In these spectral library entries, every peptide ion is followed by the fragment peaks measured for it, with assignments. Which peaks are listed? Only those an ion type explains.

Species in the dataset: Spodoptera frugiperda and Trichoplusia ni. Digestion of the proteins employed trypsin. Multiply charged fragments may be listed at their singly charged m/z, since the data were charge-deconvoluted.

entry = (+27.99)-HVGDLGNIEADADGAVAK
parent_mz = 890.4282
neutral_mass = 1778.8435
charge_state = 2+
# mz abundance ion
129.103 133 y1-H2O+
147.113 238 y1+
166.061 811 b1+
218.150 337 y2+
237.135 156 a2+
265.129 349 b2+
317.222 105 y3+
322.151 103 b3+
437.177 1000 b4+
445.278 312 y5+
550.262 140 b5+
560.304 89 y6+
607.281 124 b6+
631.343 140 y7+
721.323 198 b7+
746.375 84 y8+
817.413 103 y9+
834.407 331 b8+
881.925 102 precursor-NH3++
946.442 385 y10+
1149.523 141 b11+
1230.593 283 y13+
1515.719 151 y16+
Certainty: 0.90